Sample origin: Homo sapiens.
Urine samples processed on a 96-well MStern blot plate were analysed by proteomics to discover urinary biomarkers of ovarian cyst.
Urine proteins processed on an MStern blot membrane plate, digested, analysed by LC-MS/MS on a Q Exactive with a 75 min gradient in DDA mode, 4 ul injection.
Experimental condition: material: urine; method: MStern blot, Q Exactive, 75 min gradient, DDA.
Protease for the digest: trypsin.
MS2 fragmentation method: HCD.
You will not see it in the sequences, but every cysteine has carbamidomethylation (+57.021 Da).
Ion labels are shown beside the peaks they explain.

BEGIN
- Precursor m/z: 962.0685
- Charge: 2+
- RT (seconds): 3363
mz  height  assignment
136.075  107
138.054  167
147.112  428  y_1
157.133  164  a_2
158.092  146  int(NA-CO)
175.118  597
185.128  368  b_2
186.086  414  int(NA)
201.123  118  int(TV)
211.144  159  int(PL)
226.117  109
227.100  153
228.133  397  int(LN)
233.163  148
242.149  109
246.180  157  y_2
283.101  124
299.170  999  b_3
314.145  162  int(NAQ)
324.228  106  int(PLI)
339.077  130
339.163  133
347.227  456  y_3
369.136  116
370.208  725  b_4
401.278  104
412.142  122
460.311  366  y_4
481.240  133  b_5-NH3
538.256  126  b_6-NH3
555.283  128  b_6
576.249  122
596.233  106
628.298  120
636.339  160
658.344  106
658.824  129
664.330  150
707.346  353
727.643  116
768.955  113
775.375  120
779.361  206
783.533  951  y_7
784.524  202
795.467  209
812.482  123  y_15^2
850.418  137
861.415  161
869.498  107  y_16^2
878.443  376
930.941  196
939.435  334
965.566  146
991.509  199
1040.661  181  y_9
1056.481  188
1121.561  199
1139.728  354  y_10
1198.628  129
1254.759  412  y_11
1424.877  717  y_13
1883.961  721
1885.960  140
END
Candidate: ALNAQGLDVEKPLILTVK picked at isotope +1
Probability: 90%
Alternatives: n/a
Modified residues: none | Chemical formula: C87H152N22O26 | Monoisotopic mass: 1921.1248 Da | Matched intensity: 54% | Cleavages seen: 13 of 17 | From protein: Desmoglein-3 (DSG3, P32926) | Residues: 129-146 | Taxon: Homo sapiens | Residues the ladder does not order: A1-L2, E10-K11, P12-I14